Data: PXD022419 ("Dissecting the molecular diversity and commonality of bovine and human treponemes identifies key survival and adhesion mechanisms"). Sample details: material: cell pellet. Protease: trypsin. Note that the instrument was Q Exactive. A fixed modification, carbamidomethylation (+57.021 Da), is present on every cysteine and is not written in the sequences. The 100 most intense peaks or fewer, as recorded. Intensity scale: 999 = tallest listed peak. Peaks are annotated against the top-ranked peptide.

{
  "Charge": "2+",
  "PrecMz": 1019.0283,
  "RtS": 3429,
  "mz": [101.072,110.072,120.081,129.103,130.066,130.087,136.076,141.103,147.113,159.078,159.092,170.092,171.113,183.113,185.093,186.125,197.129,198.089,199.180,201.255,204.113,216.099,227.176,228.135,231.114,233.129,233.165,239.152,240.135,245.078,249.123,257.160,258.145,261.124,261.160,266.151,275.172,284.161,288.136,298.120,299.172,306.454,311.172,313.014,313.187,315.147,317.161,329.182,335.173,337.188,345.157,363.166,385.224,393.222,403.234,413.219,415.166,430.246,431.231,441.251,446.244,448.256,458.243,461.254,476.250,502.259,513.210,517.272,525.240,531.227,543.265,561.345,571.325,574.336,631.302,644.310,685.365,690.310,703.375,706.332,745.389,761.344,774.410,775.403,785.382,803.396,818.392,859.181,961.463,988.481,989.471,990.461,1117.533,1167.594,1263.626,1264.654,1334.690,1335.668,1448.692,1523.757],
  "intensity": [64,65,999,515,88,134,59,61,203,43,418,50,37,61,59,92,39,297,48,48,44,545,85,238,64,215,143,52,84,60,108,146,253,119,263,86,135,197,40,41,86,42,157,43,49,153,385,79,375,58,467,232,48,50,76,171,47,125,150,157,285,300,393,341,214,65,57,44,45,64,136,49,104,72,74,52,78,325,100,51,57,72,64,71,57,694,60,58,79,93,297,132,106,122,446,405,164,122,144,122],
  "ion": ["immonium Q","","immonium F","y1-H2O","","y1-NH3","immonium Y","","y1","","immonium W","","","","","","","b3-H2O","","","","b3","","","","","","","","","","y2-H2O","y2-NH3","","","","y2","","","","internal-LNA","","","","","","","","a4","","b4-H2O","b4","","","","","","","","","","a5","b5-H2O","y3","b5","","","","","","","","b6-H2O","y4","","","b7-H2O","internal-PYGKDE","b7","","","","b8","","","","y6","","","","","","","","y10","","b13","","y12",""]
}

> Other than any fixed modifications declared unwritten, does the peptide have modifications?
No, none to report.

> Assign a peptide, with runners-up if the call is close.
GGTFLLNAPYGKDEIWQK, 0.99

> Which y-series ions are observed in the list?
y1, y2, y3, y4, y6, y10 and y12.

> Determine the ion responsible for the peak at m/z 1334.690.
m/z: 1334.690 | Ion: b13 | Description: the first 13 residues (GGTFLLNAPYGKD), charge 1+

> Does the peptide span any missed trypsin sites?
Yes: after K12 (1 in all).